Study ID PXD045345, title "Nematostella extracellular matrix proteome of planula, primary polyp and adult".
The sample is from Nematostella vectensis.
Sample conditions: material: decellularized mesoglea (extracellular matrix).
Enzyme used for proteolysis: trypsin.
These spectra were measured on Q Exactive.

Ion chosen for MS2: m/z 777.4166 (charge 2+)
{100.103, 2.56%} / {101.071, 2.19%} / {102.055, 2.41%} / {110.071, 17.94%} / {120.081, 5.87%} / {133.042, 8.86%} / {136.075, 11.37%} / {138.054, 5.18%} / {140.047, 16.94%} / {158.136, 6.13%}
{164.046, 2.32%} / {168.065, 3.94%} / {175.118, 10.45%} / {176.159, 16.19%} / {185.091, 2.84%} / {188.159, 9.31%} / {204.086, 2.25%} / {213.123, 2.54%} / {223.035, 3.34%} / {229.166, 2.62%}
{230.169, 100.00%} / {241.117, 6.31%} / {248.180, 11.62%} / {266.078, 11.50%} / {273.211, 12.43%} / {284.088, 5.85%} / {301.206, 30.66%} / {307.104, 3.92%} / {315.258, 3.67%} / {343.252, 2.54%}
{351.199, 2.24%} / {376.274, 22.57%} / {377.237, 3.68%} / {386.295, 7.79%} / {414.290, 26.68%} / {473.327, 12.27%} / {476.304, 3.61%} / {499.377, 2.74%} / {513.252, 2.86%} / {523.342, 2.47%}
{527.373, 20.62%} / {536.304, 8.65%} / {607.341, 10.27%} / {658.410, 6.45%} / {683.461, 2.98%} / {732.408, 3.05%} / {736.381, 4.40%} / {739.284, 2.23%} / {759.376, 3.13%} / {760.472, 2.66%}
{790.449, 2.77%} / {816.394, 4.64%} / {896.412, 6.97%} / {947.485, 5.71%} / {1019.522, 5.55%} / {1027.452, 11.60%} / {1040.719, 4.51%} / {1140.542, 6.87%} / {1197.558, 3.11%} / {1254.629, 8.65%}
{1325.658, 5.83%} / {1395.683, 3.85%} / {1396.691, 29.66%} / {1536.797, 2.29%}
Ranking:
1) (tmt)-ALLMC(cam)EAC(cam)K(tmt) | 0.99
Formula: C60[13C]8H118N14[15N]2O18S3 | Monoisotopic mass: 1552.8181 Da | Precursor error: +0.3 ppm | Share of listed intensity explained: 51% | Bond coverage: 8 of 8
What each peak is:
- cleaved tag, 230.169
- b1, 301.206
- b2, 414.290
- y1, 376.274
- b3, 527.373
- a1, 273.211
- y6, 1027.452
- y3, 607.341
- imm(C(cam)), 133.042
- y2, 536.304
- a2, 386.295
- y5, 896.412
- y7, 1140.542
- b4, 658.410
- b6, 947.485
- y4, 736.381
- a3, 499.377
- imm(E), 102.055